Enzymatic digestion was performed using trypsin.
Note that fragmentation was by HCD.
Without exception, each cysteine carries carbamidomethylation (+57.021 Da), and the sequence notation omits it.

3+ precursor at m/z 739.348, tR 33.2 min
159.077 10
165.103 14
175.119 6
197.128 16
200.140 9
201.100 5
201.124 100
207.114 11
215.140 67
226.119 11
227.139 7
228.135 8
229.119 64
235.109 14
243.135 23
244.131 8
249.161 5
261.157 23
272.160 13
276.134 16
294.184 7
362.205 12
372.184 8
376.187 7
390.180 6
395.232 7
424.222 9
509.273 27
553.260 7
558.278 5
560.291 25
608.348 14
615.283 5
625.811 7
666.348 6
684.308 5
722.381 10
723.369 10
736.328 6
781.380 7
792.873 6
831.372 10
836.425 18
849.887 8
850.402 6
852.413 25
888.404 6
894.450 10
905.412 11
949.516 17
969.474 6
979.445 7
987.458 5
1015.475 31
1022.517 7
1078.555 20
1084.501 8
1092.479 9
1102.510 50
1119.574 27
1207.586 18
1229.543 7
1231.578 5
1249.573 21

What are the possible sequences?
EIFQNINQHNFFMEYNK
Conf.: very high
Other possibilities: none in contention

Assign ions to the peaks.
261.16 y2, 424.22 y3, 553.26 y4, 684.31 y5, 831.37 y6, 1092.48 y8, 1229.54 y9, 615.28 y9 2+, 736.33 y11 2+, 792.87 y12 2+, 849.89 y13 2+, 987.46 y15 2+, 243.14 b2, 244.13 y2-NH3, 905.41 y14-NH3 2+, 969.47 b8-H2O, 888.40 b14-NH3 2+, 215.14 a2, 362.21 a3, 390.18 FQN internal
Apparently also in the isolation window: SALEELNNVFTNK, charge 2, m/z 739.88; its peaks: 159.08 b2, 272.16 b3, 509.27 y4, 836.43 y7, 949.52 y8, 1078.56 y9